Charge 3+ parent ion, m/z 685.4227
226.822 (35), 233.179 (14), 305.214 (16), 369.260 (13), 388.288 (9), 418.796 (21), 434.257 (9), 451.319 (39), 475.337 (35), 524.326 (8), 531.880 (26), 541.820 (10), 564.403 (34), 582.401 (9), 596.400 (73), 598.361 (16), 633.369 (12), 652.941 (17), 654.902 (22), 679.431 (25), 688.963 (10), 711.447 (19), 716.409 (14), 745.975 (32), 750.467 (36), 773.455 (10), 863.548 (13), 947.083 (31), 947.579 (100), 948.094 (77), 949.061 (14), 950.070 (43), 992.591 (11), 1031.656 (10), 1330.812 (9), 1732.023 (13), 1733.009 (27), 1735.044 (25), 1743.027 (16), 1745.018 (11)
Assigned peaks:
ion	m/z
intact tag	305.214
b1	434.257
b4++	541.820
b5++	598.361
y5	633.369
b6++	654.902
b7++	711.447
Plausible peptides:
1. [TMTpro]-EK[TMTpro]SELLIFLTPR [90%]
Modifications: a TMTpro tag on the N-terminus and a TMTpro tag on K2 | Chemical formula: C83[13C]14H162N18[15N]4O25 | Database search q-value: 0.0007 | Measured neutral mass: 2053.246 Da
Probably co-isolated: [TMTpro]-K[TMTpro]VLLEIADLK[TMTpro], 3+, precursor 685.45. Ions: y1 451.319, y2 564.403, y3 679.431, y4 750.467, y5 863.548, y6 992.591

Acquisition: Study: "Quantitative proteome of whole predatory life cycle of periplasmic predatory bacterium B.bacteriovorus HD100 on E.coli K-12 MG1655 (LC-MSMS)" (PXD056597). Source species: Bdellovibrio bacteriovorus HD100. Proteolytic enzyme: trypsin. The instrument used was Orbitrap Fusion Lumos.